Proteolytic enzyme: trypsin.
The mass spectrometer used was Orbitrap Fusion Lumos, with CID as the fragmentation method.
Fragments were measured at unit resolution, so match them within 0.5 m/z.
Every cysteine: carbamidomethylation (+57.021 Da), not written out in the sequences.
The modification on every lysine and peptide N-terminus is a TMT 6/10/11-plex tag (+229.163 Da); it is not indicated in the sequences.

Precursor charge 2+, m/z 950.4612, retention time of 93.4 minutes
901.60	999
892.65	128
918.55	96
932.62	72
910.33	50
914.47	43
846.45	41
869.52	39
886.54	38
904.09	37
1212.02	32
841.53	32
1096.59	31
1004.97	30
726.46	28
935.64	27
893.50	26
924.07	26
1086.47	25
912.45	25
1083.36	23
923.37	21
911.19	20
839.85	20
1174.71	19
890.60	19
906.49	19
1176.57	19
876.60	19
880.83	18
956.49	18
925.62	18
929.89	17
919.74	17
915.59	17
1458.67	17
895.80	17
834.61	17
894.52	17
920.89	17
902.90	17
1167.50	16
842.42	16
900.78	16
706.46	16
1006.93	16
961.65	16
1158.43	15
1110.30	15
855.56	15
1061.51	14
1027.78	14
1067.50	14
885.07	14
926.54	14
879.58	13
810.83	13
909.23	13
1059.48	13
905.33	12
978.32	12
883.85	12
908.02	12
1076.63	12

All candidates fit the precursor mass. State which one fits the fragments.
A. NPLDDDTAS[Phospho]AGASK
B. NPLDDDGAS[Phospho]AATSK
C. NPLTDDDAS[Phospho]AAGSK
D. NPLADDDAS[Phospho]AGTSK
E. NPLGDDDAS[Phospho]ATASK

E, that is, NPLGDDDAS[Phospho]ATASK.

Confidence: strong
Peaks accounted for: 726.46 [b5], 841.53 [b6], 842.42 [b6 iso1], 846.45 [y7-H3PO4], 901.60 [p-H3PO4²⁺], 1096.59 [b9-H3PO4]